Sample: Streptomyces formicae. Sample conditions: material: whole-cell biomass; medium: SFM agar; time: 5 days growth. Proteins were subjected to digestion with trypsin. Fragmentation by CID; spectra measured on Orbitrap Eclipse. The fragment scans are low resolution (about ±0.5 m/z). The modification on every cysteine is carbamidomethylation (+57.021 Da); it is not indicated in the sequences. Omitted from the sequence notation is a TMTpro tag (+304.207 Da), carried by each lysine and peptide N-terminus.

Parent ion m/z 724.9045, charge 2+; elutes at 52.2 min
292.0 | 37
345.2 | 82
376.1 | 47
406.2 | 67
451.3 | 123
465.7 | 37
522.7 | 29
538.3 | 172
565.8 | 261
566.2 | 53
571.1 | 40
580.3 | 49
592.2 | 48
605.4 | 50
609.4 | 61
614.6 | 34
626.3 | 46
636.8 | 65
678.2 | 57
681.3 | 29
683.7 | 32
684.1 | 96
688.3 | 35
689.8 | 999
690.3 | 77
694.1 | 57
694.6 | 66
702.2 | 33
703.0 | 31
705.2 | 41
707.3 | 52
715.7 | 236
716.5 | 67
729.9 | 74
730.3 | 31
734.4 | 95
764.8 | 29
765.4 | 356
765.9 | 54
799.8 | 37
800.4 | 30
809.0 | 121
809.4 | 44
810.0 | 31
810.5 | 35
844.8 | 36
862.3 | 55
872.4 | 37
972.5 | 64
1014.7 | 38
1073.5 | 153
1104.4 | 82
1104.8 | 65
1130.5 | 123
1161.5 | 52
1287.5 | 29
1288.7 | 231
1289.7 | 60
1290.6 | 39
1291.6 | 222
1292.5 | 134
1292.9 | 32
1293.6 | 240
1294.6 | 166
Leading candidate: ATGAEQIEGIR
P(correct): 90%
Modified residues: only the fixed ones; Molecular formula: C55[13C]7H106N16[15N]2O21; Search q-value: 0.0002; Protein: ABC transporter permease protein (KY5_5631, A0A291QG18); Taxon: Streptomyces formicae; Measured neutral mass: 1447.794 Da; Order not shown by the fragments: G3-A4, I7-E8, I10-R11
Fragment ions: y10+ at 1073.5 | b5+ at 734.4 | b8+ at 1104.4 | y3+ at 345.2 | y9+ at 972.5 | b6+ at 862.3 | b9+ at 1161.5 | b4+ at 605.4 | b1+ at 376.1